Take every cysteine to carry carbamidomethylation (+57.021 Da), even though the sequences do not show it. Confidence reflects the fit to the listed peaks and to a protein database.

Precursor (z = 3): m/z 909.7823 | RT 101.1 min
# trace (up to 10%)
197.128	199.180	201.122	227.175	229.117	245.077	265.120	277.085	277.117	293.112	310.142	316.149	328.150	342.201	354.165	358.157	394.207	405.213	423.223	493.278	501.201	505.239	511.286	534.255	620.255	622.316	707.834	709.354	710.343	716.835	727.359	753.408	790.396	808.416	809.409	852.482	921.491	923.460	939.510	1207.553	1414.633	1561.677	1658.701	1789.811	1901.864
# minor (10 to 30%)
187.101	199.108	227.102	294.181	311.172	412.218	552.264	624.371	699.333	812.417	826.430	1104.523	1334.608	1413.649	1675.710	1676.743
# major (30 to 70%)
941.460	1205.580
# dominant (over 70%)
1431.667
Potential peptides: {"SVEPVNTVLIDEPETYELFEEFK": "firm, 99%"}
Modifications: none
Calculated mass: 2726.3215 Da
Mass error: +1.3 ppm
Backbone bonds with an ion: 14 of 22
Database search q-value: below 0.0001
Measured neutral mass: 2726.325 Da
Fragment ions:
y2+ 294.181
y3+ 423.223
y4+ 552.264
y5+ 699.333
y6+ 812.417
y7+ 941.460
y8+ 1104.523
y9+ 1205.580
y10+ 1334.608
y11+ 1431.667
b3+ 316.149
b7+ 727.359
b8+ 826.430
b9+ 939.510
y3-H2O+ 405.213
y4-H2O+ 534.255
y11-H2O+ 1413.649
y11-NH3+ 1414.633
y13-NH3+ 1658.701
b7-H2O+ 709.354
b8-H2O+ 808.416
b8-NH3+ 809.409
PV internal 197.128
EP-CO internal 199.108
LI-CO internal 199.180
TV internal 201.122
EP internal 227.102
LI internal 227.175
VE internal 229.117
DE internal 245.077
TY internal 265.120
FE internal 277.117
YE internal 293.112
PET-H2O internal 310.142
PVN internal 311.172
PET internal 328.150
LID internal 342.201
IDE internal 358.157
PVNT internal 412.218
PVNTV internal 511.286
PETYE internal 620.255
PVNTVL internal 624.371

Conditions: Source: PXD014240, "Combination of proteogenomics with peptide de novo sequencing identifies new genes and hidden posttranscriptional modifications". The origin of the sample is Sordaria macrospora. Conditions of this sample: strain: R19027 (wild type); genotype: wild type; genome: PRJNA391581; material: mycelium; time: 7 days; medium: BMM liquid medium; method: trypsin digestion, pH 8. Digest: trypsin.